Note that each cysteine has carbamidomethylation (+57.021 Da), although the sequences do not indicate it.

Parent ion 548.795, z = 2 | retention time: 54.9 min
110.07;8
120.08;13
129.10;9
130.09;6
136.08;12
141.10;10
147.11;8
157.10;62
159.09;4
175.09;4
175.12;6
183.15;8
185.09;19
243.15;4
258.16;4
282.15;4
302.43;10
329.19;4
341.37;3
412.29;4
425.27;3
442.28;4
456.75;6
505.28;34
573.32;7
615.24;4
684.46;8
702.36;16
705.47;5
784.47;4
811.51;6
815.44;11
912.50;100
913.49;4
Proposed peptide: SPPLEMLGPR
Est. probability: 99%
Mods: none
Formula: C48H81N13O14S
Share of listed intensity explained: 66%
Backbone bonds with an ion: 8 of 9
Taxon: Homo sapiens
Observed mass: 1095.575 Da
Specificity: one end was not made by the enzyme
Order not fixed by the main ion series: G8-P9
Assignments: 175.12: y1; 329.19: y3; 442.28: y4; 573.32: y5; 702.36: y6; 815.44: y7; 912.50: y8; 456.75: y8++; 505.28: y9++; 185.09: b2; 282.15: b3; 157.10: a2

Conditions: The sample material stems from Homo sapiens. Sample conditions: material: synovial fluid; clinical group: knee osteoarthritis. The proteins underwent trypsin digestion. Measured on Q Exactive HF-X (HCD).